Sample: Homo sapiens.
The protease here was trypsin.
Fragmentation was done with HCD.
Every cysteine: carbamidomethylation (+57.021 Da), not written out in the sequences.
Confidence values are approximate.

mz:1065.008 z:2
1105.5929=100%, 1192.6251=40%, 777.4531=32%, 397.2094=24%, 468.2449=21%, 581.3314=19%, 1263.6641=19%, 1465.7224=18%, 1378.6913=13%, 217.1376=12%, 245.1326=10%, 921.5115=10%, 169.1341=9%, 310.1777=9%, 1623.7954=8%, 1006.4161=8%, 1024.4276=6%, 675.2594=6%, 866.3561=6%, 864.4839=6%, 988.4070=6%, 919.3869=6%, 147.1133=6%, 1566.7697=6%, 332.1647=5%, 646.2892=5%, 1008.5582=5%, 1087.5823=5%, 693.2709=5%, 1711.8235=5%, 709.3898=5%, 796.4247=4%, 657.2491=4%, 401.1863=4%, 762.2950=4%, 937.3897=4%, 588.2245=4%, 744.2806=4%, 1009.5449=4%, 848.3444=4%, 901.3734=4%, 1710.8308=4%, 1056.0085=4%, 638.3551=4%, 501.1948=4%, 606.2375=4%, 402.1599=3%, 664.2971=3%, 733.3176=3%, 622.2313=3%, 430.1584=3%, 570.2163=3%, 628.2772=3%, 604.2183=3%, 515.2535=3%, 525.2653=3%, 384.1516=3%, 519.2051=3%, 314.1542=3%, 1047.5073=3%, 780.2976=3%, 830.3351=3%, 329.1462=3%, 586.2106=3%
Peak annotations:
m/z 147.1133: y1
m/z 217.1376: a2
m/z 245.1326: b2
m/z 310.1777: y2
m/z 314.1542: b3-H2O
m/z 329.1462: internal-SPSG
m/z 332.1647: b3
m/z 397.2094: y3
m/z 401.1863: b4-H2O
m/z 468.2449: y4
m/z 525.2653: internal-PSGSPV
m/z 581.3314: y5
m/z 646.2892: b7-H2O
m/z 664.2971: b7
m/z 733.3176: b8-H2O
m/z 777.4531: y7
m/z 848.3444: b9-H2O
m/z 864.4839: y8
m/z 866.3561: b9
m/z 919.3869: b10-H2O
m/z 921.5115: y9
m/z 937.3897: b10
m/z 1006.4161: b11-H2O
m/z 1024.4276: b11
m/z 1056.0085: precursor-H2O++
m/z 1087.5823: y11-H2O
m/z 1105.5929: y11
m/z 1192.6251: y12
m/z 1263.6641: y13
m/z 1378.6913: y14
m/z 1465.7224: y15
m/z 1566.7697: y16
m/z 1623.7954: y17
m/z 1710.8308: y18
m/z 1711.8235: y18 iso1
Sequences that fit:
#1 LMSSSGTSDASPSGSPVLASYK (99%)
Modified residues: none | Theoretical neutral mass: 2127.9994 Da | Explained intensity: 79% | Backbone bonds with an ion: 18 of 21 | Protein match: Coiled-coil domain-containing protein 92 (CCDC92, Q53HC0) | Protein positions: 169-190 | Taxon: Homo sapiens | Observed mass: 2128.001 Da